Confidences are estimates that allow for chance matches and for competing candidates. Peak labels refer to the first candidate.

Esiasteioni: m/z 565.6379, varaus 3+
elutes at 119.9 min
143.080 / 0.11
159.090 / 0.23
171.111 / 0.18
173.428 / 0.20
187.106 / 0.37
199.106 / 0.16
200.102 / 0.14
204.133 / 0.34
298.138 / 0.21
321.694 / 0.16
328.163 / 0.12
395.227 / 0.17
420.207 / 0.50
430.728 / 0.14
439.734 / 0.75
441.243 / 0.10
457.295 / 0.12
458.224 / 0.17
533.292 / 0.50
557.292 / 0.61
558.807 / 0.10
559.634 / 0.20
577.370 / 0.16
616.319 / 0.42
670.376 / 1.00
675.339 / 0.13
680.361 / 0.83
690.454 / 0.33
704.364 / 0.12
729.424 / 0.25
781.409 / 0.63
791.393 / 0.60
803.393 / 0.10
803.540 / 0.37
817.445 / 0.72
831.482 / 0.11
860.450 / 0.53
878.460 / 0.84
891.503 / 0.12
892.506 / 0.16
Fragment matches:
mz,ion
143.080,b2
171.111,int(PT-CO)
187.106,y2-NH3
199.106,int(PT)
204.133,y2
420.207,y4
430.728,y8-H2O++
439.734,y8++
458.224,b4
533.292,y5
557.292,b5
559.634,parent-H2O+++
670.376,b6
680.361,y6
781.409,y7
817.445,b7
860.450,y8-H2O
878.460,y8
Peptide matches:
* AAEK(+58.01)VLFPTFLSEGK, fair
Neutral mass: 1693.892 Da

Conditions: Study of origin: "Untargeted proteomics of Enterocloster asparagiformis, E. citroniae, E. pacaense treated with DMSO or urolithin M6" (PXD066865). Recorded for this sample: material: cell lysate; treatment: vehicle (DMSO); time: 4 h. For digestion, trypsin was used. Analysis was carried out on Orbitrap Fusion.